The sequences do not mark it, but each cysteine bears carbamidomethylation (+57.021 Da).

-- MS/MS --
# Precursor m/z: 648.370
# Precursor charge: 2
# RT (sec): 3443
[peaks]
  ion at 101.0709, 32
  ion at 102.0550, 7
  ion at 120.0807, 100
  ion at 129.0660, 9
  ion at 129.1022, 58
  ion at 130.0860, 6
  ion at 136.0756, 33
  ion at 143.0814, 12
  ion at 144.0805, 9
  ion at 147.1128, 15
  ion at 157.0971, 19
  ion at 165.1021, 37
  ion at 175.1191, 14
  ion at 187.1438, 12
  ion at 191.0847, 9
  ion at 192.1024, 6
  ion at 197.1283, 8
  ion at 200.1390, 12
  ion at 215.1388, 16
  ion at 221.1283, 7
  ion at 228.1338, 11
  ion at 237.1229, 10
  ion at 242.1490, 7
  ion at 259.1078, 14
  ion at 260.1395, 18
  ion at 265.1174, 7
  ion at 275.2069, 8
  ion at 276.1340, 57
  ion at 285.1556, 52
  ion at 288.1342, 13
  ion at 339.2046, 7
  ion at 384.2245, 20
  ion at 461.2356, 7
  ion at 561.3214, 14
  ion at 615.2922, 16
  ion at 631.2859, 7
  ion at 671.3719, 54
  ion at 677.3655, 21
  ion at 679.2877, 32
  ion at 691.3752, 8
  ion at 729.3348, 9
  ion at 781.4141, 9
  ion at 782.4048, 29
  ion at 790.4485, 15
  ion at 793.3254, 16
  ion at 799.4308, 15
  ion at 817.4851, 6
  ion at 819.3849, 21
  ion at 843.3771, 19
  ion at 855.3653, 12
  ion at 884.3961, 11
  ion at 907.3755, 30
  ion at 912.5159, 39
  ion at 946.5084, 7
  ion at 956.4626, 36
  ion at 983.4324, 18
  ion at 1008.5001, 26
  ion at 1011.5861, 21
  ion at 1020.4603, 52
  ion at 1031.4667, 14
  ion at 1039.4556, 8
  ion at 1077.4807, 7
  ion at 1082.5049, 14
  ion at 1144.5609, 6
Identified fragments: {"y1 +K": 147.1128, "y4 +QAD": 461.2356, "y6 +PI": 671.3719, "y7 +Q": 799.4308, "y8 +I": 912.5159, "y9 +V": 1011.5861, "b2 +GV": 157.0971, "b3 +Q": 285.1556, "b4 +V": 384.2245, "y1-NH3": 130.0860, "y7-H2O": 781.4141, "y7-NH3": 782.4048, "y10-H2O++": 561.3214, "b8-H2O": 817.4851, "a2": 129.1022, "int(IQP)": 339.2046, "Q immonium": 101.0709}
Peptide call: GVQVIQPIQADK, probability 99%
Mods: none | Monoisotopic mass: 1294.7245 Da | Matched intensity: 33% | Bonds covered: 7 of 11 | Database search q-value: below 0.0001 | Observed mass: 1294.725 Da

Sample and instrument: Digestion: trypsin. The mass spectrometer used was Orbitrap Exploris 480, with HCD as the fragmentation method.